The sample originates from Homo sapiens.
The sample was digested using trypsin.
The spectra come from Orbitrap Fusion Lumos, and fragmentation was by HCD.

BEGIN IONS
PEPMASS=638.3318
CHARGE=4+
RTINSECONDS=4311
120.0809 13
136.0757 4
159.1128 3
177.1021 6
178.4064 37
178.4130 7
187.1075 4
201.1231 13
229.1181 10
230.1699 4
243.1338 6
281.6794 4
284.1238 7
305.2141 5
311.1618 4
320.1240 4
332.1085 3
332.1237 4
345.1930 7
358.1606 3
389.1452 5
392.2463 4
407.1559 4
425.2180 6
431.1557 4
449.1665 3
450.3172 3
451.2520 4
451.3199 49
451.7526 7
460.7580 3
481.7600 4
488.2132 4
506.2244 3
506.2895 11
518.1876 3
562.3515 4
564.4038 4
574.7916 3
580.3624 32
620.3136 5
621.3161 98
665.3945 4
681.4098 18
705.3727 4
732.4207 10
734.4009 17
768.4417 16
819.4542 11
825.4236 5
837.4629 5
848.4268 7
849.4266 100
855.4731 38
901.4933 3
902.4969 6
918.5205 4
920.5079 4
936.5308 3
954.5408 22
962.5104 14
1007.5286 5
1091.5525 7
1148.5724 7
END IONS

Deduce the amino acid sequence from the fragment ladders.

With m/z 638.3318 and charge 4+, the precursor has a neutral mass of 2549.298 Da.

Stepping through the y ions from the C-terminus, beginning from water plus a proton (19.018):
y1 451.3199: +432.3021 = K(+304.21)
y2 580.3624: +129.0425 = E
y3 681.4098: +101.0474 = T
y4 768.4417: +87.0319 = S
y5 855.4731: +87.0314 = S
y6 954.5408: +99.0677 = V
Mass difference, last y ion to MH+: 1595.76 = a gap of unknown composition

Take a proton (1.007) as the start and read the b series from the N-terminus:
b1 392.2463: +391.2390 = S with the terminal +304.21
b2 506.2895: +114.0432 = N
b3 621.3161: +115.0266 = D
b4 734.4009: +113.0848 = L/I
b5 849.4266: +115.0257 = D
b6 962.5104: +113.0838 = L/I
b7 1091.5525: +129.0421 = E
b8 1148.5724: +57.0199 = G

Given the precursor mass, the b ion at 1148.5724 and the y ion at 954.5408 break bonds that are 448.20 apart: a gap of unknown composition

Partial sequence: [TMTpro]-SNDLDLEG{448.20}VSSTEK[TMTpro]. I and L are not distinguished.

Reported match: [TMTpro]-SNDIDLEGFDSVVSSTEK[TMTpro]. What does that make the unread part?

FDSV weighs 448.196, for the gap of 448.20.
Calculated mass 2549.299 Da; observed 2549.298 Da.

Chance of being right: 0.99
Ion assignments:
| m/z | ion |
|---|---|
| 120.0809 | immonium F |
| 159.1128 | int(SV-CO) |
| 187.1075 | int(SV) |
| 201.1231 | int(DI-CO) |
| 229.1181 | int(DI) |
| 243.1338 | int(LE) |
| 281.6794 | y2-H2O^2+ |
| 305.2141 | intact tag |
| 320.1240 | int(GFD) |
| 358.1606 | int(DLE) |
| 392.2463 | b1 |
| 407.1559 | int(GFDS) |
| 449.1665 | int(EGFD) |
| 451.3199 | y1 |
| 506.2895 | b2 |
| 562.3515 | y2-H2O |
| 580.3624 | y2 |
| 621.3161 | b3 |
| 681.4098 | y3 |
| 734.4009 | b4 |
| 768.4417 | y4 |
| 837.4629 | y5-H2O |
| 849.4266 | b5 |
| 855.4731 | y5 |
| 936.5308 | y6-H2O |
| 954.5408 | y6 |
| 962.5104 | b6 |
| 1091.5525 | b7 |
| 1148.5724 | b8 |